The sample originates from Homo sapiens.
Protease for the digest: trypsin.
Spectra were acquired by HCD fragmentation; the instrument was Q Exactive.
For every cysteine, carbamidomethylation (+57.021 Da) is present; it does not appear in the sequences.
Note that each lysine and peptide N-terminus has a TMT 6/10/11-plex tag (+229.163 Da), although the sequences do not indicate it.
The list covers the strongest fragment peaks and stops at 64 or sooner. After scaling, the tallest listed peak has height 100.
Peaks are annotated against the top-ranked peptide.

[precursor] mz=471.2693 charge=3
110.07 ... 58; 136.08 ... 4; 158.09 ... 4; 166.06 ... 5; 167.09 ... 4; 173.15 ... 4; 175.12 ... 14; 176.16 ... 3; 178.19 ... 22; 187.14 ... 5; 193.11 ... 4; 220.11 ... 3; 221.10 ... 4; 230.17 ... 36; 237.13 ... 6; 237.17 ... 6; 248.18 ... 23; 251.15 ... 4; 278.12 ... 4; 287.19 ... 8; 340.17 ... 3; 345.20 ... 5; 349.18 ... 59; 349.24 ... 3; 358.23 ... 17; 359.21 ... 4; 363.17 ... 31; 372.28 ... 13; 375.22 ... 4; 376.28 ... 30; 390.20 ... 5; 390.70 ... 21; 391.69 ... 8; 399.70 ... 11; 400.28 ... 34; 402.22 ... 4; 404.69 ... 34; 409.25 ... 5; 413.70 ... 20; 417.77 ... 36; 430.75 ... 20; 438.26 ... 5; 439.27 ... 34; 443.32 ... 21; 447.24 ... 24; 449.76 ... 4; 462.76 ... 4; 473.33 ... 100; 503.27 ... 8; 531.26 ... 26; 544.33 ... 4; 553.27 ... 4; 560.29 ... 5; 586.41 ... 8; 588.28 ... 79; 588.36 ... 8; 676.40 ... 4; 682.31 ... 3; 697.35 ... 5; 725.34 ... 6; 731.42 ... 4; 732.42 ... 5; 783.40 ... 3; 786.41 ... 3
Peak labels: 110.07 (immonium H); 230.17 (cleaved tag); 237.17 (y2 2+); 345.20 (b1); 363.17 (b5 2+); 376.28 (y1); 402.22 (b2); 404.69 (b6-H2O 2+); 413.70 (b6 2+); 473.33 (y2); 503.27 (a3); 531.26 (b3); 560.29 (a4); 586.41 (y3); 588.28 (b4); 697.35 (a5); 725.34 (b5)
Rank 1: N(deam)GEGHTLPK (prob. 0.99)
Modified residues: deamidation on N1 | Molecular formula: C56[13C]8H104N14[15N]2O19 | Calculated mass: 1410.7873 Da | Error: -0.9 ppm | Share of listed intensity explained: 48% | Backbone bonds with an ion: 8 of 8 | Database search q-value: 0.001 | From protein: Acetyl-CoA carboxylase 2 (ACACB, O00763) | Organism: Homo sapiens | Stretches of unproven order: none